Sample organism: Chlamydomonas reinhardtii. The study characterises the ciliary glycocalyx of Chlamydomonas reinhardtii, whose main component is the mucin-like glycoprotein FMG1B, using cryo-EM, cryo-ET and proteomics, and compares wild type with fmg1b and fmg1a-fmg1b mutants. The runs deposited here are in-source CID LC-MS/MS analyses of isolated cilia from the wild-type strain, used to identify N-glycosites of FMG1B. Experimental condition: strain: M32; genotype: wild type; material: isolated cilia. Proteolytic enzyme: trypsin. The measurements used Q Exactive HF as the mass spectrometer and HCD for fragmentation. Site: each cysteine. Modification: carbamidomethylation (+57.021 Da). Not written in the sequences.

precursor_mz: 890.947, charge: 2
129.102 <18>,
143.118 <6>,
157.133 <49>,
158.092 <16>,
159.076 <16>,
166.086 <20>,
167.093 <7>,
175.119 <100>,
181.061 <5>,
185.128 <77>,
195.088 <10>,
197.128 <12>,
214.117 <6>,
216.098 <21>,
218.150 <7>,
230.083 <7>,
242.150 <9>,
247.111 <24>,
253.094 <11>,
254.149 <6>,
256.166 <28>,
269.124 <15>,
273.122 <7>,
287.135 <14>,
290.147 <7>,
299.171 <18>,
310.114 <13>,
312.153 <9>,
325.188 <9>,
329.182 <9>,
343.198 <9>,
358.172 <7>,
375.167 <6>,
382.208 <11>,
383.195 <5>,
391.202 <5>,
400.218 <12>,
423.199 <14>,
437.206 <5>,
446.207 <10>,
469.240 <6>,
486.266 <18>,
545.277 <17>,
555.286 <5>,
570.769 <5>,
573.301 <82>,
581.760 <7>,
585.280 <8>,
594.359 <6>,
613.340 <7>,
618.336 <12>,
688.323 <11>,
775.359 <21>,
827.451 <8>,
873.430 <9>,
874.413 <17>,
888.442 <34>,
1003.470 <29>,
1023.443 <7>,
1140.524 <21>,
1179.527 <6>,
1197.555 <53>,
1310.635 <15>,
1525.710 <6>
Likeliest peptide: ALASQLGHDLSDSPVDR (prob. 0.99)
Formula: C74H121N23O28 | Matched intensity: 77% | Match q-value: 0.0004 | Protein match: Uncharacterized protein (CHLRE_09g387912v5, A0A2K3DDV8) | Location: 412-428 | Protein's organism: Chlamydomonas reinhardtii | Observed mass: 1779.879 Da | Order not fixed by the main ion series: A1-L2, P14-V15
Peak identities: 175.119 -> y1; 573.301 -> y5; 185.128 -> b2; 1197.555 -> y11; 157.133 -> a2; 888.442 -> y8; 1003.470 -> y9; 256.166 -> b3; 216.098 -> internal SQ; 775.359 -> y7; 1140.524 -> y10; 299.171 -> internal QLG; 486.266 -> y4; 159.076 -> internal AS; 158.092 -> y1-NH3; 269.124 -> internal ASQ-H2O; 1310.635 -> y12; 287.135 -> internal ASQ; 423.199 -> internal LGHD; 310.114 -> internal GHD; 197.128 -> internal PV; 400.218 -> internal LASQ; 253.094 -> internal HD; 688.323 -> y6; 195.088 -> internal GH; 312.153 -> internal PVD; 343.198 -> b4; 329.182 -> internal SQL; 242.150 -> internal QL; 325.188 -> b4-H2O; 290.147 -> y2; 167.093 -> internal GH-CO; 273.122 -> y2-NH3; 469.240 -> y4-NH3; 1525.710 -> y14; 1179.527 -> y11-H2O; 570.769 -> y10++; 555.286 -> y5-H2O